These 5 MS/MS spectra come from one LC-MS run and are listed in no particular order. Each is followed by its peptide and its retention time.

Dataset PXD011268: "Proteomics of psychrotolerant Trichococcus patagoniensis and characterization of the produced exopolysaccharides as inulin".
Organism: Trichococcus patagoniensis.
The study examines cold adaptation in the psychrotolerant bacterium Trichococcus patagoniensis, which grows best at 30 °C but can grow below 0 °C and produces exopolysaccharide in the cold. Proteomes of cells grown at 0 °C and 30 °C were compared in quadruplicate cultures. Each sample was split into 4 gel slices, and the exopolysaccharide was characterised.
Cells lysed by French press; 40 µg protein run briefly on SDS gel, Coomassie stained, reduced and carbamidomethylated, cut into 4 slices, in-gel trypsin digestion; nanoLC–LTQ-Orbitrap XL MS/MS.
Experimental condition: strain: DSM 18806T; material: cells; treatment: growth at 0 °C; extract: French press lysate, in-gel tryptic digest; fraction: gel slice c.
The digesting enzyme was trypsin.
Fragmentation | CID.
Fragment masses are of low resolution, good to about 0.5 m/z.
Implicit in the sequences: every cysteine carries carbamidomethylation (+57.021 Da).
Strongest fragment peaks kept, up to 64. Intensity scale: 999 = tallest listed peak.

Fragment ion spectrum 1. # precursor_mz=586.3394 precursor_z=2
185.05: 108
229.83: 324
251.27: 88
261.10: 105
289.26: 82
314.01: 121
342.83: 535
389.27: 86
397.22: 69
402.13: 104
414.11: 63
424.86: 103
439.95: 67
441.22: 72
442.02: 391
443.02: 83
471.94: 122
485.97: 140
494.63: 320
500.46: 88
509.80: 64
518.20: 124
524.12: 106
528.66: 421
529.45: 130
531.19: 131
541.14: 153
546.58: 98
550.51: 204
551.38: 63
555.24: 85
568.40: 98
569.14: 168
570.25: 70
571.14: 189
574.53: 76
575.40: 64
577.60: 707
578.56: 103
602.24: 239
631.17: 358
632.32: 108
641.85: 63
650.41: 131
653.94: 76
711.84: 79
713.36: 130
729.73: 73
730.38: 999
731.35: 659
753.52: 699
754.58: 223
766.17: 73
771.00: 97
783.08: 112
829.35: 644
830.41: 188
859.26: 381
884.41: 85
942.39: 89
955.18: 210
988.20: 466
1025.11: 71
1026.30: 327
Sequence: DNLVVLEKNK - almost certain, 99%
Annotated peaks: 229.83 [b2]; 261.10 [y2]; 342.83 [b3]; 414.11 [a4]; 442.02 [b4]; 443.02 [b4 M+1]; 518.20 [y4]; 524.12 [b5-NH3]; 528.66 [y9^2+]; 541.14 [b5]; 631.17 [y5]; 632.32 [y5 M+1]; 730.38 [y6]; 766.17 [b7-NH3]; 829.35 [y7]; 830.41 [y7 M+1]; 942.39 [y8]
Elution time: 20.3 minutes

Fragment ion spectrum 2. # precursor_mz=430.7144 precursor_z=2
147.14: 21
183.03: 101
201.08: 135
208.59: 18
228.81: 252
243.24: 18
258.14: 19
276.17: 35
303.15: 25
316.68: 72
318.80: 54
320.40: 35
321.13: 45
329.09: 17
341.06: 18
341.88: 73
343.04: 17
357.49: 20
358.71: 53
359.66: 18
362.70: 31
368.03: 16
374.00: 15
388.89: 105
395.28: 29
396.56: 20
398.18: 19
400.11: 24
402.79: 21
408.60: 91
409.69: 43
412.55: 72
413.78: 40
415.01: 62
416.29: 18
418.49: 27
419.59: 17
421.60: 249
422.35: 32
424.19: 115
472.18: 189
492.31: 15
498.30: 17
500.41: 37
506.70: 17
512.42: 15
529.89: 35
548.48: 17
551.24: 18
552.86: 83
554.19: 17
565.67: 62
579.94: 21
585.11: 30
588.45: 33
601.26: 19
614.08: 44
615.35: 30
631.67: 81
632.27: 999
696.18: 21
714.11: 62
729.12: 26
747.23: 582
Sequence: IDCPVEK - almost certain, 98%
Annotated peaks: 147.14 [y1]; 201.08 [a2]; 228.81 [b2]; 276.17 [y2]; 388.89 [b3]; 421.60 [parent-H2O^2+]; 472.18 [y4]; 585.11 [b5]; 614.08 [y5-H2O]; 632.27 [y5]; 696.18 [b6-H2O]; 714.11 [b6]; 729.12 [y6-H2O]; 747.23 [y6]
Elution time: 11.1 minutes

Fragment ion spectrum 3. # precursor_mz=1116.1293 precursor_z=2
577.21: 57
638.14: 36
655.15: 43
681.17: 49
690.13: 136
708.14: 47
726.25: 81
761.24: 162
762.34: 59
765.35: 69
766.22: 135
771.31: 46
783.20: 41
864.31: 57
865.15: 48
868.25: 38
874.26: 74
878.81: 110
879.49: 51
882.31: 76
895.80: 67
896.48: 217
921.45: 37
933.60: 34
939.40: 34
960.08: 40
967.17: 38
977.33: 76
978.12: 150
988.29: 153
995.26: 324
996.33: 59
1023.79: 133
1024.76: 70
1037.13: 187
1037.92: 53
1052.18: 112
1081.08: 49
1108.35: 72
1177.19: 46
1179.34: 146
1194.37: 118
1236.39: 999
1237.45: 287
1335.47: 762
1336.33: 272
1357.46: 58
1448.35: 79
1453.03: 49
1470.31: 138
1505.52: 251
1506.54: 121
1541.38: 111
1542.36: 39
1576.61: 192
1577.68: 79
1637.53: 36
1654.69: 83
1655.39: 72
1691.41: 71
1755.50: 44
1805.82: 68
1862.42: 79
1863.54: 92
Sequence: LAALGNDAGIVGAAYLALTEISK - almost certain, 99%
Annotated peaks: 577.21 [y5]; 638.14 [b7-NH3]; 655.15 [b7]; 690.13 [y6]; 708.14 [b8-H2O]; 726.25 [b8]; 761.24 [y7]; 762.34 [y7 M+1]; 766.22 [b9-NH3]; 783.20 [b9]; 868.25 [a10]; 874.26 [y8]; 896.48 [b10]; 977.33 [b11-H2O]; 978.12 [b11-NH3]; 988.29 [y20^2+]; 995.26 [b11]; 996.33 [b11 M+1]; 1023.79 [y21^2+]; 1037.13 [y9]; 1052.18 [b12]; 1108.35 [y10]; 1179.34 [y11]; 1194.37 [b14]; 1236.39 [y12]; 1237.45 [y12 M+1]; 1335.47 [y13]; 1336.33 [y13 M+1]; 1357.46 [b15]; 1470.31 [b16]; 1505.52 [y15]; 1506.54 [y15 M+1]; 1541.38 [b17]; 1542.36 [b17 M+1]; 1576.61 [y16]; 1577.68 [y16 M+1]; 1637.53 [b18-NH3]; 1654.69 [b18]; 1755.50 [b19]; 1805.82 [y18]
Elution time: 57.4 minutes

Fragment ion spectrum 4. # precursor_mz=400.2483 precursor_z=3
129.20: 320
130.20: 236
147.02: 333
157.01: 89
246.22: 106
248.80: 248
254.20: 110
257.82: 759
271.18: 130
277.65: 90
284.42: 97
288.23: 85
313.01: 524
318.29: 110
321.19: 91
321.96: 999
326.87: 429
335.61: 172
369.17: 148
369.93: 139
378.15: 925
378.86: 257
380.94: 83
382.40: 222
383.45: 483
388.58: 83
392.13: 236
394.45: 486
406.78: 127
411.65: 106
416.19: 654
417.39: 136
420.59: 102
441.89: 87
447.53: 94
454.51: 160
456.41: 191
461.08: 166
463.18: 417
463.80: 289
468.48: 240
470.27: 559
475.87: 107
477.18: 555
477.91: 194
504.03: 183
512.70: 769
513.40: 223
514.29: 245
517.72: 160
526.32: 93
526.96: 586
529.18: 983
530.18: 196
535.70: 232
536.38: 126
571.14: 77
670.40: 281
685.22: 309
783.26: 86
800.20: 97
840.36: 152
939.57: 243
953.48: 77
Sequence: RNKDGVIGIVK - almost certain, 99%
Annotated peaks: 129.20 [a1 or y1-H2O]; 147.02 [y1]; 246.22 [y2]; 257.82 [b4^2+]; 271.18 [b2]; 335.61 [b6^2+]; 394.45 [parent-H2O^3+]; 416.19 [y4]; 420.59 [b8^2+]; 477.18 [b9^2+]; 514.29 [b4]; 526.96 [b10^2+]; 529.18 [y5]; 530.18 [y5 M+1]; 571.14 [b5]; 670.40 [b6]; 685.22 [y7]; 783.26 [b7]; 840.36 [b8]; 953.48 [b9]
Elution time: 16.5 minutes

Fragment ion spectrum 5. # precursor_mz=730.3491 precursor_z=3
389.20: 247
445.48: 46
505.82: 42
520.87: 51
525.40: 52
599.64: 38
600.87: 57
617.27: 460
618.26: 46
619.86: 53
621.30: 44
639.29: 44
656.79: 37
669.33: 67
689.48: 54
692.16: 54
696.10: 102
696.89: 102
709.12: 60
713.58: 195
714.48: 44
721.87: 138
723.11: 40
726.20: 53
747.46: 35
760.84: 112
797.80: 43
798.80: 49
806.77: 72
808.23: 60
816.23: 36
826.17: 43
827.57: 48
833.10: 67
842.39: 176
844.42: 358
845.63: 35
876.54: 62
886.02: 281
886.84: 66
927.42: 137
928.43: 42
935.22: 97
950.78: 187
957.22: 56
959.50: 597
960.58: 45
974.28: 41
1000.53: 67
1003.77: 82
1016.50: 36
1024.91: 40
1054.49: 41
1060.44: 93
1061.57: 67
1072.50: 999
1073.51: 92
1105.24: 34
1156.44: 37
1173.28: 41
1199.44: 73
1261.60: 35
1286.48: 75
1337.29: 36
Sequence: TGIFSAEDEKALEEGSGFSSK - almost certain, 99%
Annotated peaks: 520.87 [y10^2+]; 525.40 [y5]; 669.33 [y7]; 696.10 [b13^2+]; 760.84 [b14^2+]; 842.39 [y16^2+]; 886.02 [y17^2+]; 927.42 [y9]; 928.43 [y9 M+1]; 935.22 [b18^2+]; 959.50 [y18^2+]; 1060.44 [b10-H2O]; 1061.57 [b10-H2O M+1]
Elution time: 34.7 minutes